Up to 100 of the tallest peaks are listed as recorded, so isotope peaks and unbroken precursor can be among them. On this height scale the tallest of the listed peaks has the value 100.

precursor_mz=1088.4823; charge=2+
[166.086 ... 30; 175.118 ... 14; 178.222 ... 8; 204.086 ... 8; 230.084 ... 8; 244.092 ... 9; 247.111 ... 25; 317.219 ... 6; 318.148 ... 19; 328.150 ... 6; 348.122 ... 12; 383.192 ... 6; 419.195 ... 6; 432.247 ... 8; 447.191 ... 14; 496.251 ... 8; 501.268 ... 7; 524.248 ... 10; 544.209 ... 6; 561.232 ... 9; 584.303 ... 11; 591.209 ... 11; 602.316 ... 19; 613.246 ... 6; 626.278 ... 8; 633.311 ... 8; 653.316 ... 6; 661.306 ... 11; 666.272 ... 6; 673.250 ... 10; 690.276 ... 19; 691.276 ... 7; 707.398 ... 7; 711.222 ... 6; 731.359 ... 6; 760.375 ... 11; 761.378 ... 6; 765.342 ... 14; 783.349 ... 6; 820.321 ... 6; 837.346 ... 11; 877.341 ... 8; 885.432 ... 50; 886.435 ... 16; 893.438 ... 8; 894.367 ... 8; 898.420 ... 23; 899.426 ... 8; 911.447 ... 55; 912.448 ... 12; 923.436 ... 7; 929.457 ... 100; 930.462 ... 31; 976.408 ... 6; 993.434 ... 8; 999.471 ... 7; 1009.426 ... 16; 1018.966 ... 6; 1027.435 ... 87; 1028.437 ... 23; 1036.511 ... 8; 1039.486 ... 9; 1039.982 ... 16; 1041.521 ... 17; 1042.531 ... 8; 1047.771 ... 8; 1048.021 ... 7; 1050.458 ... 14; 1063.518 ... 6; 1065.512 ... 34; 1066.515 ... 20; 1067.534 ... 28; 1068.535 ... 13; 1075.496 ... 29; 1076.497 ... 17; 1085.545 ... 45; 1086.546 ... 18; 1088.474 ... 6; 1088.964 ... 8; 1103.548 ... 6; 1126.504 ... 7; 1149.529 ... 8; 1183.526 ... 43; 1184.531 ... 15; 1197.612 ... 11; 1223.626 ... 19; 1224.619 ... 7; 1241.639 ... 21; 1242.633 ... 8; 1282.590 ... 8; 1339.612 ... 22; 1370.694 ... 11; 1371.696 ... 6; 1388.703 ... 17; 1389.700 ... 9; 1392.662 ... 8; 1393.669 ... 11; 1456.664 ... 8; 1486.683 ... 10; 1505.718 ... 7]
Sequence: VM[+15.9949]AENEFGVGVPTETS[+79.9663]DAVK [fairly confident, 90%]; alternatively VM[+15.9949]AENEFGVGVPTET[+79.9663]SDAVK [doubtful, 10%]
Positional isomers that this scan does not fully resolve.
Molecular formula: C89H143N22O37PS
Monoisotopic mass: 2174.9443 Da
Backbone bonds with an ion: 12 of 19
Source protein: Titin (Ttn, A2ASS6)
Protein positions: 25978-25997
Order taken from the database: V1-M2, P12-S16, A18-K20
Ions assigned under the best match: y3 317.219, y4 432.247, y9 1027.435, y10 1126.504, y11 1183.526, y12 1282.590, y13 1339.612, y14 1486.683, b2 247.111, b3 318.148, b4 447.191, b5 561.232, b6 690.276, b7 837.346, b8 894.367, b9 993.434, b10 1050.458, b11 1149.529, y5-98 501.268, y6-98 602.316, y7-98 731.359, y9-98 929.457, y9-18 1009.426, y11-98 1085.545, y13-98 1241.639, y13-18^2+ 661.306, y14-98 1388.703, b4-64 383.192, b5-17 544.209, b6-64 626.278, b6-17 673.250, b7-17 820.321, b8-17 877.341, b9-17 976.408, a4 419.195, parent-98^2+ 1039.486, parent^2+ 1088.474, EN internal 244.092, PTE internal 328.150, M[+15.9949]AE internal 348.122, PTETS[+79.9663]D internal 711.222, b6 isotope 691.276, y9-98 isotope 930.462, y9 isotope 1028.437, parent-98^2+ isotope 1039.982, y11-98 isotope 1086.546, parent^2+ isotope 1088.964, y11 isotope 1184.531, y13-98 isotope 1242.633, y14-98 isotope 1389.700

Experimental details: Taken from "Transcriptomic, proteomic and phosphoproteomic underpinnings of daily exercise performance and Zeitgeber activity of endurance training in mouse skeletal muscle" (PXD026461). The sample comes from Mus musculus. Muscle lysed in 8 M urea, trypsin digested; phosphopeptides enriched by Fe(III)-IMAC; unmodified peptides TMT10plex or TMTpro 16plex labelled and high-pH fractionated; nanoLC C18 DDA HCD on Q Exactive HF or Orbitrap Fusion Lumos.